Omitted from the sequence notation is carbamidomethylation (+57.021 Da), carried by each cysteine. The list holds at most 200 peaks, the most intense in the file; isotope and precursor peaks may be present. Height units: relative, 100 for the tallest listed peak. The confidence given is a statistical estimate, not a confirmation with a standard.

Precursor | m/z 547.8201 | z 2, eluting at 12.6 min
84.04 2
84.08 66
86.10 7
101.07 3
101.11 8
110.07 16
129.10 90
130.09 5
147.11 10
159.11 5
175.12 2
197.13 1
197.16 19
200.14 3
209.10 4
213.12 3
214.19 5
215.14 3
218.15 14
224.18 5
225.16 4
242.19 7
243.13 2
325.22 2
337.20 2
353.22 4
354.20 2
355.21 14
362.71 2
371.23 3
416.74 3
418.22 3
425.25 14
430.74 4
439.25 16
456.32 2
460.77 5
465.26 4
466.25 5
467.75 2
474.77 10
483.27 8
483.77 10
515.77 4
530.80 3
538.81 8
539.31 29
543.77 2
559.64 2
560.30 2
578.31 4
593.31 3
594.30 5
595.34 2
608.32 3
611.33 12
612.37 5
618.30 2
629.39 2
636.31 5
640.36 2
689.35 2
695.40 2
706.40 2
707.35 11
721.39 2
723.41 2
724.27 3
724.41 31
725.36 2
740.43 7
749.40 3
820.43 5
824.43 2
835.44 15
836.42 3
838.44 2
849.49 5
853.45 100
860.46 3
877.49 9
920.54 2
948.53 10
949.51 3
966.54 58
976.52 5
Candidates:
1. KIELQQHAK, 99%
Precursor mass error: +1.1 ppm; Share of listed intensity explained: 81%; Bond coverage: 8 of 8; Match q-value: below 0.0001
Annotated peaks: 147.11: y_1, 218.15: y_2, 355.21: y_3, 483.27: y_4, 611.33: y_5, 724.41: y_6, 362.71: y_6++, 853.45: y_7, 966.54: y_8, 483.77: y_8++, 242.19: b_2, 371.23: b_3, 612.37: b_5, 740.43: b_6, 877.49: b_7, 439.25: b_7++, 948.53: b_8, 474.77: b_8++, 129.10: y_1-H2O, 130.09: y_1-NH3, 200.14: y_2-H2O, 337.20: y_3-H2O, 465.26: y_4-H2O, 594.30: y_5-NH3, 835.44: y_7-H2O, 836.42: y_7-NH3, 418.22: y_7-H2O++, 949.51: y_8-NH3, 224.18: b_2-H2O, 225.16: b_2-NH3, 353.22: b_3-H2O, 354.20: b_3-NH3, 595.34: b_5-NH3, 723.41: b_6-NH3, 860.46: b_7-NH3, 430.74: b_7-NH3++, 101.11: a_1, 214.19: a_2, 538.81: precursor-H2O++, 539.31: precursor-NH3++, 209.10: int(HA), 215.14: int(IE-CO), 243.13: int(IE), 84.04: imm(E-H2O), 84.08: imm(K-NH3), 86.10: imm(L/I), 101.07: imm(Q), 110.07: imm(H)

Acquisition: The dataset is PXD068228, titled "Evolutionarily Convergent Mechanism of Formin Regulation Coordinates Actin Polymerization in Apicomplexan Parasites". Species of origin: Toxoplasma gondii ME49. The protein sample was treated with trypsin for digestion. Instrument used: Orbitrap Eclipse.